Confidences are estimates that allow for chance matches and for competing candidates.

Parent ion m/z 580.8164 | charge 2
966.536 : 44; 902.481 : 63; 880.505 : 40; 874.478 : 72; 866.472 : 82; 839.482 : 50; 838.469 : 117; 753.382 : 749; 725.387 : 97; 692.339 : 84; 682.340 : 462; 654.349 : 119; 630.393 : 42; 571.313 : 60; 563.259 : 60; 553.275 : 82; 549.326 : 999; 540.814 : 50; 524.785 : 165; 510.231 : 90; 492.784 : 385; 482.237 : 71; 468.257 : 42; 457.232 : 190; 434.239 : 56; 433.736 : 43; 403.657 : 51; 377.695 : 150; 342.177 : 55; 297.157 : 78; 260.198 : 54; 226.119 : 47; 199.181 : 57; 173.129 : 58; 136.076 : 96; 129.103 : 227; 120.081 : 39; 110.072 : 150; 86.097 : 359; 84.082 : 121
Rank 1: RYHPQALIY
Est. probability: 0.85
Modifications: none; Elemental formula: C55H81N15O13; Monoisotopic mass: 1159.6138 Da; Error: +3.8 ppm; Share of listed intensity explained: 43%; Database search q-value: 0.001; Protein: Serine/threonine-protein kinase mTOR (MTOR, P42345); Residues: 1966-1974; Organism: Homo sapiens; Observed mass: 1159.618 Da; Order taken from the database: R1-H3, P4-Q5, I8-Y9
Assignments:
* 86.10 = imm L/I
* 110.07 = imm H
* 136.08 = imm Y
* 297.16 = int(PQA)
* 433.74 = b7²⁺
* 457.23 = b3
* 654.35 = a5
* 682.34 = b5
* 725.39 = a6
* 753.38 = b6
* 838.47 = a7
* 866.47 = b7

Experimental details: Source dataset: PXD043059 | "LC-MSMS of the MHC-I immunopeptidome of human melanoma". The sample was taken from Homo sapiens. Sample conditions: extract: MHC class I immunoprecipitated peptides. Sample preparation did not include digestion with a protease. Recorded on orbitrap.